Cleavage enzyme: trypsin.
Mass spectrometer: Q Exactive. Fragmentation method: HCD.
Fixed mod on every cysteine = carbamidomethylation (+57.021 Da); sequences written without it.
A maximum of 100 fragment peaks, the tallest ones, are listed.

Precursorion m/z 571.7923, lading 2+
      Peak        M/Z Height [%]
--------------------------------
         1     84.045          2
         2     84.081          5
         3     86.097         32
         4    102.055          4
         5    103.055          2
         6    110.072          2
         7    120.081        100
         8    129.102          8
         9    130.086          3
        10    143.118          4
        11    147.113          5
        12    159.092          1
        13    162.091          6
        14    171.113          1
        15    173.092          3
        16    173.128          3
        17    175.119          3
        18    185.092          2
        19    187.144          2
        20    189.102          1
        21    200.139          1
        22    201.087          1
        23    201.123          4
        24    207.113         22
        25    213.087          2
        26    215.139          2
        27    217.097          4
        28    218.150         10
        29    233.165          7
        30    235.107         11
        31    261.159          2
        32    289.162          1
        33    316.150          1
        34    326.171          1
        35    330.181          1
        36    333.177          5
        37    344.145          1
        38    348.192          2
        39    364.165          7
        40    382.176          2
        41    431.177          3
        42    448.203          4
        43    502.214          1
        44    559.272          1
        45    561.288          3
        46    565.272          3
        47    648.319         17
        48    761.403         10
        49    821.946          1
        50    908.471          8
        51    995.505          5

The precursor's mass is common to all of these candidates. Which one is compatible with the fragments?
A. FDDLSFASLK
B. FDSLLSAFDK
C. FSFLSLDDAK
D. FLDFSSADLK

Candidate C: FSFLSLDDAK.

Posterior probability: 99%
Explained peaks: 120.081 = immonium F; 86.097 = immonium L/I; 207.113 = a(2); 648.319 = y(6); 235.107 = b(2); 218.150 = y(2); 761.403 = y(7); 908.471 = y(8); 129.102 = y(1)-H2O; 364.165 = b(3)-H2O; 233.165 = internal FL-CO; 147.113 = y(1); 333.177 = y(3); 84.081 = immonium K-NH3; 995.505 = y(9); 448.203 = y(4); 201.123 = y(2)-NH3; 217.097 = b(2)-H2O; 561.288 = y(5); 130.086 = y(1)-NH3; 431.177 = y(4)-NH3; 261.159 = internal FL; 348.192 = internal SFL; 382.176 = b(3); 200.139 = y(2)-H2O; 330.181 = internal SFL-H2O; 344.145 = internal LDD; 316.150 = y(3)-NH3